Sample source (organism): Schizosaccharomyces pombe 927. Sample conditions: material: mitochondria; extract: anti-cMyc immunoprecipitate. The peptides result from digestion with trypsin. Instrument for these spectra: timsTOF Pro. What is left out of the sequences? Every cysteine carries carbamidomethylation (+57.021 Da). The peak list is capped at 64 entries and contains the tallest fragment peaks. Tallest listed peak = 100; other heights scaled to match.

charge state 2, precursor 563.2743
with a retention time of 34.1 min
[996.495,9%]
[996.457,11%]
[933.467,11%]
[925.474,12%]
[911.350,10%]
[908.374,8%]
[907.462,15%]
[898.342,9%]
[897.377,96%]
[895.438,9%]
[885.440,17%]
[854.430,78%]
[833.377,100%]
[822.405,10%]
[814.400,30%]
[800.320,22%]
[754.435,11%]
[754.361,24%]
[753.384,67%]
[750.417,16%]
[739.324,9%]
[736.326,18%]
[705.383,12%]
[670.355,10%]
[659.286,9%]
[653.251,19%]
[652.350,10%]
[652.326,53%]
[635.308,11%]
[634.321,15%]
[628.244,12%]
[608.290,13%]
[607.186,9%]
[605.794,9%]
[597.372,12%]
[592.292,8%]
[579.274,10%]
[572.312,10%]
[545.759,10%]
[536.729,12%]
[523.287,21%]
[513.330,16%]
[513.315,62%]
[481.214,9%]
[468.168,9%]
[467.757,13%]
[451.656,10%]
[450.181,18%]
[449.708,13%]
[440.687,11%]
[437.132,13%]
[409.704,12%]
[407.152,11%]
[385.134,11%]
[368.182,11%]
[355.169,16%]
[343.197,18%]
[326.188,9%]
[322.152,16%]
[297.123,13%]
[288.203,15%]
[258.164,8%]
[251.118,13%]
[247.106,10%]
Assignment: EAATTEYNVK
ID confidence: 99%
Chemical formula: C48H76N12O19; Error: -0.8 ppm; Matched intensity: 26%; Cleavages seen: 6 of 9; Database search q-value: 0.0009; From protein: Uncharacterized protein C630.12 (SPAC630.12, Q9UUH0); Protein positions: 287-296; Organism: Schizosaccharomyces pombe; Precursor neutral mass: 1124.534 Da
Fragment annotation: 854.430 = y7 | 753.384 = y6 | 652.326 = y5 | 523.287 = y4 | 343.197 = y3-NH3 | 907.462 = y8-H2O | 634.321 = y5-H2O | 925.474 = y8 | 368.182 = y6-H2O^2 | 635.308 = y5-NH3 | 996.495 = y9